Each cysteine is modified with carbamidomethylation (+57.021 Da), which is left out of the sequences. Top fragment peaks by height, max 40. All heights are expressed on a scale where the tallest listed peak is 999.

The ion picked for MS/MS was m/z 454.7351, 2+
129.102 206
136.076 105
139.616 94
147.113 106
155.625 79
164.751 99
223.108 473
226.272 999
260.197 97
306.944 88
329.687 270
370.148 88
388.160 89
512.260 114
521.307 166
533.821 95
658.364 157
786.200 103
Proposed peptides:
- SYHFNLK [98%]
Formula: C43H61N11O11; Calculated monoisotopic mass: 907.4552 Da; Error: +0.5 ppm; Matched intensity: 55%; Backbone bonds with an ion: 4 of 6; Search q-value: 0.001; From protein: DNA-directed RNA polymerase subunit beta'' (rpoC2, Q7PCJ6); Location: 2231-2237; Precursor neutral mass: 907.456 Da; Residues the ladder does not order: S1-Y2, F4-N5
Annotation: 147.113 -> y1 | 260.197 -> y2 | 521.307 -> y4 | 658.364 -> y5 | 329.687 -> y5^2 | 388.160 -> b3 | 129.102 -> y1-H2O | 370.148 -> b3-H2O | 223.108 -> a2 | 512.260 -> internal HFNL | 136.076 -> imm(Y)

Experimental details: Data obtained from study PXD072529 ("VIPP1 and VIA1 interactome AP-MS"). The study's record names Synechocystis sp. PCC 6803 and Chlamydomonas reinhardtii. Recorded for this sample: extract: co-immunoprecipitation eluate, in-gel trypsin digest. enzyme=trypsin. The peptide ions were fragmented by HCD.